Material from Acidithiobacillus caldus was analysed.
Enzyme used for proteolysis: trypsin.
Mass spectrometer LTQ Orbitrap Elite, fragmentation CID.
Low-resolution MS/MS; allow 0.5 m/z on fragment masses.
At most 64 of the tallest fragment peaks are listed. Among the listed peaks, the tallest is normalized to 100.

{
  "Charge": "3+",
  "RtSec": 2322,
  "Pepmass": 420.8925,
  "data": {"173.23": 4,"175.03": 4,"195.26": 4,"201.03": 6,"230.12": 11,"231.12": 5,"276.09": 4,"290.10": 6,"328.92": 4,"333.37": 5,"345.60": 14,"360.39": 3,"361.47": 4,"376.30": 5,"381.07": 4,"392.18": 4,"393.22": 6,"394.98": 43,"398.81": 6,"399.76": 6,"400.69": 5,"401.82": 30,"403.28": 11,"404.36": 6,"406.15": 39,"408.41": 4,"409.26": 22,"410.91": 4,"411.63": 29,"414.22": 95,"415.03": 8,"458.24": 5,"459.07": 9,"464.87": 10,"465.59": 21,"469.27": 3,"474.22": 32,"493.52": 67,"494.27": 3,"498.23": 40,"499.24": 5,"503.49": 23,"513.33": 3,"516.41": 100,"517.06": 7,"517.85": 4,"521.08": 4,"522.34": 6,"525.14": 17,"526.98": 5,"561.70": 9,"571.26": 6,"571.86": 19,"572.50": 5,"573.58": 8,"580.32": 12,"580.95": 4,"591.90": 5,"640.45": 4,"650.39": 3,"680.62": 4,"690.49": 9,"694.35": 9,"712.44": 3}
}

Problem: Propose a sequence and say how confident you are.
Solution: TQDLLGGDWKK - 99%

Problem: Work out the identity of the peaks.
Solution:
y9(2+)	516.41
y10(2+)	580.32
b2	230.12
y8(2+)	459.07
y6	690.49
b4	458.24